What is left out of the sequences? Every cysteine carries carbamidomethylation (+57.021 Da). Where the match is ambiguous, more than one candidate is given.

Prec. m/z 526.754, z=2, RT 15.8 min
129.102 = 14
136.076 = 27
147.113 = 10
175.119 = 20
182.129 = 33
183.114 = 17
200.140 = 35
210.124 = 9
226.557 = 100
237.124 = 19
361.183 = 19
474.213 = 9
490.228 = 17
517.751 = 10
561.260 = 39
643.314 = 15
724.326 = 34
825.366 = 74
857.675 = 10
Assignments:
imm(Y) 136.076
y1+ 175.119
a2+ 200.140
b2-H2O+ 210.124
y3+ 361.183
y4+ 490.228
precursor-H2O++ 517.751
y5+ 561.260
y6+ 724.326
y7+ 825.366
Top hit: QVTYAEGER
Confidence: confident
Could also be: none close
Molecular formula: C44H69N13O17
Monoisotopic mass: 1051.4934 Da
Bond coverage: 6 of 8
Source protein: Ras-domain-containing protein (FOMPIDRAFT_1025420, S8DUR2)
Order not shown by the fragments: Q1-V2, G7-E8

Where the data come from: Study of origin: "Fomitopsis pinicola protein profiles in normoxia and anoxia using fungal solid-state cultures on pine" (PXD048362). The sample under study is from Fomitopsis pinicola. Proteolytic enzyme: trypsin. MS/MS acquired on Orbitrap Exploris 480.